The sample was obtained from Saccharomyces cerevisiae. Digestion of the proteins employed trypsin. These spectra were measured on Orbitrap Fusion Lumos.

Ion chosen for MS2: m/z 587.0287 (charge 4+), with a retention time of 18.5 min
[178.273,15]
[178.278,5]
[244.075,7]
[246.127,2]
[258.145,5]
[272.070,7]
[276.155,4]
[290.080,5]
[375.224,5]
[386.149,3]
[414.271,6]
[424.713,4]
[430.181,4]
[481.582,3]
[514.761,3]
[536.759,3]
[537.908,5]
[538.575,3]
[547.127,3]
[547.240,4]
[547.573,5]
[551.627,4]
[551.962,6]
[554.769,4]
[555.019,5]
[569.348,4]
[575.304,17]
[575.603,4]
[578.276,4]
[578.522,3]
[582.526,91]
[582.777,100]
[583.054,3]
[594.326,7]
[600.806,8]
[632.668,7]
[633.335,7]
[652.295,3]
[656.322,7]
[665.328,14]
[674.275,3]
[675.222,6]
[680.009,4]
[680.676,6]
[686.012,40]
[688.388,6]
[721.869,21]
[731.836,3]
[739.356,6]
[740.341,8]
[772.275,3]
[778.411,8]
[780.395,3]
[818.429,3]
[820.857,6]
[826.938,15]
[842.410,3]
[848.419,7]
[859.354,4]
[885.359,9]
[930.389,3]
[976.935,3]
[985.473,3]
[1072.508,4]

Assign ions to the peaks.
276.155,y2
375.224,y3
575.304,y5
688.388,y6
848.419,y7
424.713,y7²⁺
985.473,y8
1072.508,y9
536.759,y9²⁺
600.806,y10²⁺
665.328,y11²⁺
721.869,y12²⁺
481.582,y12³⁺
778.411,y13²⁺
826.938,y14²⁺
551.627,y14³⁺
594.326,y15³⁺
632.668,y16³⁺
686.012,y17³⁺
514.761,y17⁴⁺
739.356,y18³⁺
554.769,y18⁴⁺
290.080,b2
258.145,y2-H2O
656.322,y11-H2O²⁺
818.429,y14-NH3²⁺
272.070,b2-H2O
547.127,b4-H2O
675.222,b5-H2O
772.275,b6-H2O
885.359,b7-H2O
740.341,b12-H2O²⁺
976.935,b16-H2O²⁺
582.526,parent-H2O⁴⁺
582.777,parent-NH3⁴⁺
551.962,y14³⁺ iso1
555.019,y18⁴⁺ iso1

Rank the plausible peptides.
{"EC[Carbamidomethyl]C[Carbamidomethyl]DKPLLEKSHC[Carbamidomethyl]IAEVEK": "99%"}